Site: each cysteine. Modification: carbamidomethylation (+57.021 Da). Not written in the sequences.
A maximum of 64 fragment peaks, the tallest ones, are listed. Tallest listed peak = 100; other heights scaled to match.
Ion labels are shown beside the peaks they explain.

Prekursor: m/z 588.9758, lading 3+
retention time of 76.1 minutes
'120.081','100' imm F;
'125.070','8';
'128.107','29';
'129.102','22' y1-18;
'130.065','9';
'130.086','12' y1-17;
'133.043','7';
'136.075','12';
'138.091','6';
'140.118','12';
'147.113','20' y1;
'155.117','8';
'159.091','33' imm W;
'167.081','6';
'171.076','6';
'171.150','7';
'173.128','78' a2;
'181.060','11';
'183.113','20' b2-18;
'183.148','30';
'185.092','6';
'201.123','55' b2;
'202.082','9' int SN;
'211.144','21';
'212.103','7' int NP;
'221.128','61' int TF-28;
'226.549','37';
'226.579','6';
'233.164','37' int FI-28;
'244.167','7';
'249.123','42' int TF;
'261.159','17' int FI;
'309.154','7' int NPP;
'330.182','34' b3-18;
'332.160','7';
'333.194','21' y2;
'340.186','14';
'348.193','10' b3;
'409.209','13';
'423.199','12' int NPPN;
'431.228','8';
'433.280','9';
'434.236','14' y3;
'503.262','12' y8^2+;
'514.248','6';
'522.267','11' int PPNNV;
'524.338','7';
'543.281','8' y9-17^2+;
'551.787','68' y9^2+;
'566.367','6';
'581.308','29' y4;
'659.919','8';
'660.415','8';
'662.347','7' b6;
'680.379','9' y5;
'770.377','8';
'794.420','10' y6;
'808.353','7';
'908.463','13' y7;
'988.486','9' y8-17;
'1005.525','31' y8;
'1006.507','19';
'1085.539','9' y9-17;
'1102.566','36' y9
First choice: VTFISNPPNNVFTWK via the M+1 peak [probable, 90%]
Mods: none
Monoisotopic mass: 1762.9043 Da
Intensity explained: 71%

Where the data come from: Source organism: Arabidopsis thaliana. Digestion protease: trypsin. Run on Orbitrap Exploris 480, fragmented with HCD.